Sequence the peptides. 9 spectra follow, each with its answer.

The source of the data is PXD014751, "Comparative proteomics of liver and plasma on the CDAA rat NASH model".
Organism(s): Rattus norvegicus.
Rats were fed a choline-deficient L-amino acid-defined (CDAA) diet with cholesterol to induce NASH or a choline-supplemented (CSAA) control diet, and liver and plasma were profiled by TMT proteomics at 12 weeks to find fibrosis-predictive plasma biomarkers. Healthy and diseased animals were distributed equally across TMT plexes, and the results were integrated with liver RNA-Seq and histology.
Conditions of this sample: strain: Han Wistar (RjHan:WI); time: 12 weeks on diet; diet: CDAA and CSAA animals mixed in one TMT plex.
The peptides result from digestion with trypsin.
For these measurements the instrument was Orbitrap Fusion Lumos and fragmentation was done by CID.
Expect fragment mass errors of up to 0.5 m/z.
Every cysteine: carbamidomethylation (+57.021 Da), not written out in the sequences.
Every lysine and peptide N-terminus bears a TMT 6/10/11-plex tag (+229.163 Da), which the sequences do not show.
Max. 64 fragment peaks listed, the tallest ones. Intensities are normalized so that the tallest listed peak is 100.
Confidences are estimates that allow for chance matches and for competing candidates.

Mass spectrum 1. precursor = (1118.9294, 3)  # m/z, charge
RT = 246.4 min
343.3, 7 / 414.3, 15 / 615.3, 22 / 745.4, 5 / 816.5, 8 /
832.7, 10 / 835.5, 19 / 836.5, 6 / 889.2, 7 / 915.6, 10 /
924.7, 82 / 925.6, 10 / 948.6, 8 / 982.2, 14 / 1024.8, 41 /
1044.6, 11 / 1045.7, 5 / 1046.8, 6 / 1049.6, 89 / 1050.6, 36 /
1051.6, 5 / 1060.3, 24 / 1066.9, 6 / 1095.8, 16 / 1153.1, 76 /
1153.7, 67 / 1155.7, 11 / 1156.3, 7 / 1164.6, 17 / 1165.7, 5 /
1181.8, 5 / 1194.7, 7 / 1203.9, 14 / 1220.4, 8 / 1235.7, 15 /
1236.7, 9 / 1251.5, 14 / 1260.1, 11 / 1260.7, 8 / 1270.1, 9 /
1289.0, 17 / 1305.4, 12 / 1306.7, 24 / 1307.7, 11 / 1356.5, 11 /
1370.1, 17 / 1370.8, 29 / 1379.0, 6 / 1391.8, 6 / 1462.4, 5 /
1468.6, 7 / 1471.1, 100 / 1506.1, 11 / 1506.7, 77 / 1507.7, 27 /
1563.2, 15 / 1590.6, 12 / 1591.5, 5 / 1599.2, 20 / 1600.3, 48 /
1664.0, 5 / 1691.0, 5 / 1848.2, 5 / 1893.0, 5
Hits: {"IAPSFAVESMEDALKAADTIGYPVMIR as its M+1 isotope": "90%"}
Modifications: only the fixed ones
Protein: Carbamoyl-phosphate synthase [ammonia], mitochondrial (Cps1, P07756)
Position in protein: 561-587
Organism: Rattus norvegicus
Peak annotations: b1 (343.3), b2 (414.3), y5 (615.3), b5 (745.4), b6 (816.5), y13++ (832.7), y7 (835.5), y7 M+1 (836.5), y14++ (889.2), b7 (915.6), y15++ (924.7), y8 (948.6), y16++ (982.2), b15++ (1024.8), b8 (1044.6), b8 M+1 (1045.7), y17++ (1046.8), y9 (1049.6), y9 M+1 (1050.6), b16++ (1060.3), b17++ (1095.8), b18++ (1153.1), y19++ (1155.7), y10 (1164.6), y10 M+1 (1165.7), b19-H2O++ (1194.7), b19++ (1203.9), y20++ (1220.4), y11 (1235.7), y11 M+1 (1236.7), b20++ (1260.1), y21++ (1270.1), b21++ (1289.0), y22++ (1305.4), y12 (1306.7), y12 M+1 (1307.7), y23++ (1379.0), b11 (1391.8), b24++ (1468.6), y25++ (1471.1), y26++ (1506.1), b12 (1506.7), b12 M+1 (1507.7), b26++ (1590.6), y13 (1664.0), b14 (1691.0), y15 (1848.2)

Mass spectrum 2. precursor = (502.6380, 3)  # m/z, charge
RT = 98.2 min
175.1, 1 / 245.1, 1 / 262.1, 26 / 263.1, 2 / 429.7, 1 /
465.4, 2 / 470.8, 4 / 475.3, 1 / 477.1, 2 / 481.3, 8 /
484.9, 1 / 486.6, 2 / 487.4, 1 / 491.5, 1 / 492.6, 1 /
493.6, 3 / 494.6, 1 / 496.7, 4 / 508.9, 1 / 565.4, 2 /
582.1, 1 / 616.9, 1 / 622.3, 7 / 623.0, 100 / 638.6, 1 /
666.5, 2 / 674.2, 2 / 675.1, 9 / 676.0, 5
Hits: {"LKSAASLN[Deamidated]SR": "99%"}
Modifications: deamidation on N8
Protein: Serine protease 1 (PRSS1, P00760)
Position in protein: 113-122
Organism: Bos taurus
Peak annotations: y2 (262.1), precursor-H2O+++ (496.7), b7++ (565.4), b8++ (623.0)

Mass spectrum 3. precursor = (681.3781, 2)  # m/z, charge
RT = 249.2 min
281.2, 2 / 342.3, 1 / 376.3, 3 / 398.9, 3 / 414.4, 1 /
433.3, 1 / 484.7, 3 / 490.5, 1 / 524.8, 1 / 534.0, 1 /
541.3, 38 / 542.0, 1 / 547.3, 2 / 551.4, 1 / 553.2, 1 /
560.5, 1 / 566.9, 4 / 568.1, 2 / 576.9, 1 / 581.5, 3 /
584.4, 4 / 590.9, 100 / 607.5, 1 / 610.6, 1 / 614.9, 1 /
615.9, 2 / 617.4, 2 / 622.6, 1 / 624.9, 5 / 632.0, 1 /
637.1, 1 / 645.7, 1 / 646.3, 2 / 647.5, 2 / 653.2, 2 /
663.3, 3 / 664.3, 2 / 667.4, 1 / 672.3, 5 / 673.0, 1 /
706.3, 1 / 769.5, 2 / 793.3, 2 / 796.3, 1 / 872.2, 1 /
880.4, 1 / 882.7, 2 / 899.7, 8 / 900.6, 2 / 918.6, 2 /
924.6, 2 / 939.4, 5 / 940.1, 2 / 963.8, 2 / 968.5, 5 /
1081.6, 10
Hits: {"ITYVDFLVY": "98%"}
Modifications: only the fixed ones
Termini: one end was not made by the enzyme
Peak annotations: y3-H2O (376.3), y4 (541.3), precursor-H2O++ (672.3), b6 (968.5), b7 (1081.6)

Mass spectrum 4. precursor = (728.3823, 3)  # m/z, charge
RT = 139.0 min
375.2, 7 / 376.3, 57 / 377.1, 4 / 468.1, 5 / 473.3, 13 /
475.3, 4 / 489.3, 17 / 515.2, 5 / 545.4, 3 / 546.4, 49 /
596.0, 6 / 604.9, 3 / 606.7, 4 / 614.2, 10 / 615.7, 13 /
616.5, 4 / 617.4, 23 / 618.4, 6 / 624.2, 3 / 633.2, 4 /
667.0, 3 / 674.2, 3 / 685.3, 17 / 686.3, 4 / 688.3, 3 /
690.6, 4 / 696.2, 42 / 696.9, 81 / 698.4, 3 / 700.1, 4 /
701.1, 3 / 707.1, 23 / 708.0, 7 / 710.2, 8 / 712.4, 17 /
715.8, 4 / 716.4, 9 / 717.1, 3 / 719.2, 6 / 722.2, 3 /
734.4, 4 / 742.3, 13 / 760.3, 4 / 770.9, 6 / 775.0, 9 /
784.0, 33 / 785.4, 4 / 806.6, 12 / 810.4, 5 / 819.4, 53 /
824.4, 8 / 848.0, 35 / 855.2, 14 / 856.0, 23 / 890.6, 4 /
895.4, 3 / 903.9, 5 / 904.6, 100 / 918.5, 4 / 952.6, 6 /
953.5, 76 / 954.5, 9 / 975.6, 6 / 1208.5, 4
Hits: {"AYCVTEPSAGSDVAGIK": "99%"}
Modifications: only the fixed ones
Protein: Medium-chain specific acyl-CoA dehydrogenase, mitochondrial (Acadm, P08503)
Position in protein: 157-173
Organism: Rattus norvegicus
Termini: one end was not made by the enzyme
Peak annotations: y1 (376.3), y1 M+1 (377.1), y2 (489.3), y3 (546.4), b9++ (604.9), y11++ (615.7), y4 (617.4), y4 M+1 (618.4), b10++ (633.2), y5 (716.4), b12++ (734.4), b13-H2O++ (775.0), b13++ (784.0), b14++ (819.4), b5 (824.4), b15++ (848.0), b16++ (904.6), y7 (918.5), b6 (953.5), b6 M+1 (954.5), y8 (975.6), b9 (1208.5)

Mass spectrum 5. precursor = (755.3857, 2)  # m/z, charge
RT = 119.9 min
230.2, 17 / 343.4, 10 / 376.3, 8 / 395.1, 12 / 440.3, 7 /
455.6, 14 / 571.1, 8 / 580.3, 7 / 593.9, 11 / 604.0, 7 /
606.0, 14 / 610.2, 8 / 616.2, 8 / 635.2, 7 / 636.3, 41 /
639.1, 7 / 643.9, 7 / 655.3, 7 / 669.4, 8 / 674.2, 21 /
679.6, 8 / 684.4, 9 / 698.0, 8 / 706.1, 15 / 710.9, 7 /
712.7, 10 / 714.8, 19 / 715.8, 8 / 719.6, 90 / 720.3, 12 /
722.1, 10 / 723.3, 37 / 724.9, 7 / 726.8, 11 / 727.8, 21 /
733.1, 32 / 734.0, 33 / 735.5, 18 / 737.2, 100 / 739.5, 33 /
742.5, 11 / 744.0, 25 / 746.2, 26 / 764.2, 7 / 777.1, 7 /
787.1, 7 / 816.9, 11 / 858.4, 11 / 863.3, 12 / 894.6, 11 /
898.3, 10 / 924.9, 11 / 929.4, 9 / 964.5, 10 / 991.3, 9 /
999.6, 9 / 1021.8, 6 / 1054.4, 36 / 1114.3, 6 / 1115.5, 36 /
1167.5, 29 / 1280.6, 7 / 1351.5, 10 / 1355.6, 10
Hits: {"LLCGGGAAADRGY": "99%"}
Modifications: only the fixed ones
Protein: Aldehyde dehydrogenase, mitochondrial (Aldh2, P11884)
Position in protein: 386-398
Organism: Rattus norvegicus
Termini: one end was not made by the enzyme
Peak annotations: b1 (343.4), y3 (395.1), b3 (616.2), y6-NH3 (635.2), b11++ (636.3), b4-H2O (655.3), y7 (723.3), precursor-H2O++ (746.2), b7 (858.4), b8 (929.4), y11 (1054.4), b10 (1115.5), y12 (1167.5)

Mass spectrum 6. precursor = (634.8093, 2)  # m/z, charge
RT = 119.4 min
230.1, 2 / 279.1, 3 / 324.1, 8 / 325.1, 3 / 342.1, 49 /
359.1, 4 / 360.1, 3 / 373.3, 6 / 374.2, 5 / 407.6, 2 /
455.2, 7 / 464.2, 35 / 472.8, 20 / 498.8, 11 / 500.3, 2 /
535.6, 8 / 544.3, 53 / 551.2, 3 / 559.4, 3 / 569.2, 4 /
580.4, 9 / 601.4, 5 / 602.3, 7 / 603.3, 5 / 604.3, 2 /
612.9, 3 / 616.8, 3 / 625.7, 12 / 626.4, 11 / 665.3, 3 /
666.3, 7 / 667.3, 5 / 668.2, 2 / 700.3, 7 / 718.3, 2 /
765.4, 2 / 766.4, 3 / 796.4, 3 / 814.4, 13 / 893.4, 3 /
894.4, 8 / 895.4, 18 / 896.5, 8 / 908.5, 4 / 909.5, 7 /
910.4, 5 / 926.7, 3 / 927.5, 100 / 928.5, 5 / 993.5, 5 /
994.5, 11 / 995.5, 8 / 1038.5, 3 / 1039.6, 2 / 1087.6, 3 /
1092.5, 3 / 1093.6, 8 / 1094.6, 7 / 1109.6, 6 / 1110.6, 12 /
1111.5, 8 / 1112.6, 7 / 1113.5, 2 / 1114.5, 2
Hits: {"AAQEANICY": "99%"}
Modifications: only the fixed ones
Protein: 2-Hydroxyacid oxidase 2 (Hao2, Q07523)
Position in protein: 95-103
Organism: Rattus norvegicus
Termini: one end was not made by the enzyme
Peak annotations: y2-H2O (324.1), y2 (342.1), y3 (455.2), b3 (500.3), y4 (569.2), precursor-H2O++ (625.7), b5 (700.3), b6-H2O (796.4), b6 (814.4), b7-H2O (909.5), b7 (927.5), b7 M+1 (928.5), b8 (1087.6)

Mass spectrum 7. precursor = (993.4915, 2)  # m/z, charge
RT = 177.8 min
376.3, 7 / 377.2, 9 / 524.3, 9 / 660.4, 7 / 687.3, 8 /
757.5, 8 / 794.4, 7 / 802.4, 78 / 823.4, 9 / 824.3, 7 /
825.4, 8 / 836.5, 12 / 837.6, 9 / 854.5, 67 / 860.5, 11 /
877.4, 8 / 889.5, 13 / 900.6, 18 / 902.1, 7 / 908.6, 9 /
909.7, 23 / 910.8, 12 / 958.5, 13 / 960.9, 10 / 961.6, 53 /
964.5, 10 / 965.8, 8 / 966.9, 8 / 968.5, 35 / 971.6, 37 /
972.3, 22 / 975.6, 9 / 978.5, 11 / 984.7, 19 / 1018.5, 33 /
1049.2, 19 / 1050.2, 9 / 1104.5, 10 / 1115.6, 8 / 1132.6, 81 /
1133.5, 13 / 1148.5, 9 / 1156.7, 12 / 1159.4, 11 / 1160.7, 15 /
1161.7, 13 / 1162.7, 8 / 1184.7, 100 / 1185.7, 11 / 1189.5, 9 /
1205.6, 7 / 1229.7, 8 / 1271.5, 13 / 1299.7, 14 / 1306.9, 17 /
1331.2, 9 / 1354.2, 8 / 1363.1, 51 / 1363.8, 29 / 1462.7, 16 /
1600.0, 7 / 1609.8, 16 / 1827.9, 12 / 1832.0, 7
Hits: {"FFYDSENPPGSEVLR": "99%"}
Modifications: only the fixed ones
Protein: Serum paraoxonase/arylesterase 1 (Pon1, P55159)
Position in protein: 292-306
Organism: Rattus norvegicus
Termini: one end was not made by the enzyme
Peak annotations: b1 (377.2), b2 (524.3), y6 (660.4), b3 (687.3), y7 (757.5), b4 (802.4), y8-H2O (836.5), y8 (854.5), b5 (889.5), y9 (968.5), precursor-H2O++ (984.7), b6 (1018.5), a7 (1104.5), b7-NH3 (1115.6), b7 (1132.6), b7 M+1 (1133.5), y11 (1184.7), y11 M+1 (1185.7), b8 (1229.7), y12 (1299.7), y13 (1462.7), y14 (1609.8)

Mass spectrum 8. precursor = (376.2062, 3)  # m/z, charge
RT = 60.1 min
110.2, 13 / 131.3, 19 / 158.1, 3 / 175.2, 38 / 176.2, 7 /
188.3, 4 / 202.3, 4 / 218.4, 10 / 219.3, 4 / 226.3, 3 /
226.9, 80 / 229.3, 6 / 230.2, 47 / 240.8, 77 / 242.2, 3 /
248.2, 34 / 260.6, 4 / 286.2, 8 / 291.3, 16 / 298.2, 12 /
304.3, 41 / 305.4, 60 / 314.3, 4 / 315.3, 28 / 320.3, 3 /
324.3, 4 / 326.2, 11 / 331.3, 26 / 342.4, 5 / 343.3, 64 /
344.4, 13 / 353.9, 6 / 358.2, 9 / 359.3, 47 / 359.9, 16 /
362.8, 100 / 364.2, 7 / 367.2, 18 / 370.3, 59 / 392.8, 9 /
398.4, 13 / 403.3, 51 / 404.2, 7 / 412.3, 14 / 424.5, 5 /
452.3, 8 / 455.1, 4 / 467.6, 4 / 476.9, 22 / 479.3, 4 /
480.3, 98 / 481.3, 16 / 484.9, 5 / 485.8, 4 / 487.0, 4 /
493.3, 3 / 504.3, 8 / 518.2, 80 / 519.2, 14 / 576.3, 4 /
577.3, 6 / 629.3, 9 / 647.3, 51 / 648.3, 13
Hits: {"IHEDVER": "99%"}
Modifications: only the fixed ones
Protein: Calumenin (Calu, G3V6S3)
Position in protein: 105-111
Organism: Rattus norvegicus
Termini: one end was not made by the enzyme
Peak annotations: imm. H (110.2), y1-NH3 (158.1), y1 (175.2), b2++ (240.8), y2-H2O (286.2), y2 (304.3), b3++ (305.4), a1 or y5-H2O++ (315.3), y5++ (324.3), b1 (343.3), b4++ (362.8), precursor-H2O+++ (370.3), y6++ (392.8), y3 (403.3), y3 M+1 (404.2), b5++ (412.3), a2 (452.3), b6++ (476.9), b2 (480.3), b2 M+1 (481.3), y4 (518.2), y4 M+1 (519.2), y5 (647.3), y5 M+1 (648.3)

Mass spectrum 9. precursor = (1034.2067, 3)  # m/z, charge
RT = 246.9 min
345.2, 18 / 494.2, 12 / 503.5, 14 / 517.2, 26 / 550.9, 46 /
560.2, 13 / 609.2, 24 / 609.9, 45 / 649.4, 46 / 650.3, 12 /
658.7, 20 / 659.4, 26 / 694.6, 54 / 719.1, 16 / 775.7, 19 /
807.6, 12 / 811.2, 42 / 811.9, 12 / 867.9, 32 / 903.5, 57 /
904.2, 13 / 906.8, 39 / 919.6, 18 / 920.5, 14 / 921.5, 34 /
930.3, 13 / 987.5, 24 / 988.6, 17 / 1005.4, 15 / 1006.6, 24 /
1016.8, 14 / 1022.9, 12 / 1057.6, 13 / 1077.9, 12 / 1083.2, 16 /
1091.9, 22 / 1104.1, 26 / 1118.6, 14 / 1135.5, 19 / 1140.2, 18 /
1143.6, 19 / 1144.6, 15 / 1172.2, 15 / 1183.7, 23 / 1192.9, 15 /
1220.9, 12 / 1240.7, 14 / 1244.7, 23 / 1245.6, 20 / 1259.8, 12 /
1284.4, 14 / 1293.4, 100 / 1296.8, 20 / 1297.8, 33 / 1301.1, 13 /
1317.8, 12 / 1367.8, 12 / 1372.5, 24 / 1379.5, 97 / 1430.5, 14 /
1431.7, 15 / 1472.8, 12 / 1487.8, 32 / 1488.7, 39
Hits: {"NSAFPTGTIVVALLGWTSHSISDGN[Deamidated]GLR": "95%"}
Modifications: deamidation on N25
Protein: Prostaglandin reductase 1 (Ptgr1, P97584)
Position in protein: 76-103
Organism: Rattus norvegicus
Peak annotations: y3 (345.2), y5 (517.2), b4 (649.4), b4 M+1 (650.3), b12++ (694.6), y7 (719.1), b14++ (807.6), y9 (919.6), b8-H2O (987.5), b8-H2O M+1 (988.6), b8 (1005.4), b19++ (1091.9), b9 (1118.6), b20++ (1135.5), y11 (1143.6), y11 M+1 (1144.6), y12 (1244.7), y12 M+1 (1245.6), y27++ (1379.5), y13 (1430.5), y14 (1487.8)